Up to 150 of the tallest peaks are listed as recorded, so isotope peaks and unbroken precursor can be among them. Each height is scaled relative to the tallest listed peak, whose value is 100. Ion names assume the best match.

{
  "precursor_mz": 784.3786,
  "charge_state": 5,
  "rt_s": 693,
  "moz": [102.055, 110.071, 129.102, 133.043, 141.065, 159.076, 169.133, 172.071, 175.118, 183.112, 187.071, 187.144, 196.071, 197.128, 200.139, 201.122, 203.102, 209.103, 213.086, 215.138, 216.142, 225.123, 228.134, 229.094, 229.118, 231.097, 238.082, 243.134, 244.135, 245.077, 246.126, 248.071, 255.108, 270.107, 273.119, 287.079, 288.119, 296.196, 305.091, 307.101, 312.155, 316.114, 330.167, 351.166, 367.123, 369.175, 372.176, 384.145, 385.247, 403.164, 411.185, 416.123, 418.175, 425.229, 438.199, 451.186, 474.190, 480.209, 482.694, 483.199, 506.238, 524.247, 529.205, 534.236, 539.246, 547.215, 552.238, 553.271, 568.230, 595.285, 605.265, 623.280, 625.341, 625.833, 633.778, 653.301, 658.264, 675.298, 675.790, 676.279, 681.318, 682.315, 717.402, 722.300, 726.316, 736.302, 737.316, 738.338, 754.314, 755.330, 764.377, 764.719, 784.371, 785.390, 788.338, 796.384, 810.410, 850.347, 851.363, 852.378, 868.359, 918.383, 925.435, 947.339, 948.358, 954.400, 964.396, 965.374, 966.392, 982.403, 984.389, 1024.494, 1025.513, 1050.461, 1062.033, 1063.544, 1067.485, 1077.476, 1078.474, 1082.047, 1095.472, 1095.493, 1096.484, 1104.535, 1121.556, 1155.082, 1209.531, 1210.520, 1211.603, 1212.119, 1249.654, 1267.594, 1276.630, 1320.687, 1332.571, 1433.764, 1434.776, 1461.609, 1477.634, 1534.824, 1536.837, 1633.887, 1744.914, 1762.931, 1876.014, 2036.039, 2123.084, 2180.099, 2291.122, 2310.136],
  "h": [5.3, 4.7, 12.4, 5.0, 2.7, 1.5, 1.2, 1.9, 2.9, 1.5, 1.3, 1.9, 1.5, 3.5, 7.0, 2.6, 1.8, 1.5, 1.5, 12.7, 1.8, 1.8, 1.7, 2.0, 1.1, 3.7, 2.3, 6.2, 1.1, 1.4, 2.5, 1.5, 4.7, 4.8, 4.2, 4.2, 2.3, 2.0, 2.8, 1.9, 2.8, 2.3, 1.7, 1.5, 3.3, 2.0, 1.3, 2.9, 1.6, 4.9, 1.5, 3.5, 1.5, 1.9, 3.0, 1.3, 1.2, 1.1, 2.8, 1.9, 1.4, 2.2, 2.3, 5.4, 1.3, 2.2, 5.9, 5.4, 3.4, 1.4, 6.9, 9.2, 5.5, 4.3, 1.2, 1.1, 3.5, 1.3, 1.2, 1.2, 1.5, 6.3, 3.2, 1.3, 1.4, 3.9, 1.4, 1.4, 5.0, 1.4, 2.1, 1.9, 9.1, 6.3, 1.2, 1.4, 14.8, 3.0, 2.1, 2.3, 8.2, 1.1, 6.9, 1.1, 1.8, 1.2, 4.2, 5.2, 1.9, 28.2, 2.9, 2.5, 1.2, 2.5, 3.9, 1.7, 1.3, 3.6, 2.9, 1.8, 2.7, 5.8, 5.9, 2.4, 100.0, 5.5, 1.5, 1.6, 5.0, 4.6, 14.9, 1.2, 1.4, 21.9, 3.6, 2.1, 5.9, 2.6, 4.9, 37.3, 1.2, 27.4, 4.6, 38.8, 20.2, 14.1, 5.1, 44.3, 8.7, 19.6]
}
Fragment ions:
| m/z | ion |
|---|---|
| 102.055 | a_1 |
| 110.071 | immonium H |
| 133.043 | immonium C(cam) |
| 141.065 | int. GT-H2O |
| 159.076 | int. GT |
| 169.133 | int. PV-CO |
| 172.071 | int. NG |
| 175.118 | y_1 |
| 183.112 | int. VT-H2O |
| 187.071 | int. DA |
| 187.144 | int. TL-CO |
| 197.128 | int. PV |
| 200.139 | int. AK |
| 201.122 | int. VT |
| 203.102 | int. TE-CO |
| 209.103 | int. HA |
| 213.086 | int. TE-H2O |
| 215.138 | int. TL |
| 216.142 | int. TL isotope |
| 225.123 | int. EL-H2O |
| 228.134 | int. NL |
| 229.094 | int. NN |
| 229.118 | int. EV |
| 231.097 | int. TE |
| 243.134 | int. EL |
| 244.135 | int. EL isotope |
| 245.077 | b_2 |
| 248.071 | int. SC(+57.02) |
| 255.108 | int. NGT-H2O |
| 273.119 | int. NGT |
| 287.079 | int. GSC(+57.02)-H2O |
| 288.119 | a_3 |
| 305.091 | int. GSC(+57.02) |
| 312.155 | int. PVD |
| 316.114 | b_3 |
| 330.167 | int. EVT |
| 372.176 | int. ELE |
| 385.247 | int. VTLA |
| 403.164 | int. C(+57.02)LE |
| 418.175 | int. GSC(+57.02)L |
| 482.694 | b_9-H2O 2+ |
| 483.199 | b_9-H2O 2+ isotope |
| 524.247 | a_5 |
| 534.236 | b_5-H2O |
| 539.246 | b_10-H2O 2+ |
| 552.238 | b_5 |
| 553.271 | y_4 |
| 595.285 | a_6 |
| 605.265 | b_11 2+ |
| 623.280 | b_6 |
| 633.778 | b_12 2+ |
| 675.298 | b_13-H2O 2+ |
| 675.790 | b_13-NH3 2+ |
| 682.315 | y_5 |
| 717.402 | y_12 2+ |
| 736.302 | b_7-H2O |
| 754.314 | b_7 |
| 784.371 | prec 5+ |
| 810.410 | y_6 |
| 850.347 | b_8-H2O |
| 868.359 | b_8 |
| 925.435 | y_7 |
| 964.396 | b_9-H2O |
| 965.374 | b_9-NH3 |
| 982.403 | b_9 |
| 1024.494 | y_8 |
| 1062.033 | y_18 2+ |
| 1067.485 | a_10 |
| 1077.476 | b_10-H2O |
| 1078.474 | b_10-H2O isotope |
| 1082.047 | y_19-NH3 2+ |
| 1095.493 | b_10 |
| 1104.535 | y_9-NH3 |
| 1121.556 | y_9 |
| 1155.082 | y_20 2+ |
| 1209.531 | b_11 |
| 1211.603 | y_21 2+ |
| 1249.654 | y_10 |
| 1320.687 | y_11 |
| 1433.764 | y_12 |
| 1534.824 | y_13 |
| 1633.887 | y_14 |
| 1744.914 | y_15-H2O |
| 1762.931 | y_15 |
| 1876.014 | y_16 |
| 2036.039 | y_17 |
| 2123.084 | y_18 |
| 2180.099 | y_19 |
| 2291.122 | y_20-H2O |
Matches:
#1 EDAVHAMNNLNGTELEGSC(+57.02)LEVTLAKPVDKEQYSR (prob. 0.99)
Formula: C164H265N47O60S2
Calculated mass: 3916.8571 Da
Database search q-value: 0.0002
Measured neutral mass: 3916.857 Da
Residues whose order the peaks leave open: E1-D2, V4-H5, T13-E14, Q32-S34

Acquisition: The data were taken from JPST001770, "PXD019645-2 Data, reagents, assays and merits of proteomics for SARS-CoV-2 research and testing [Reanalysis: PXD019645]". Digestion protease: trypsin. Acquired on Orbitrap Fusion Lumos.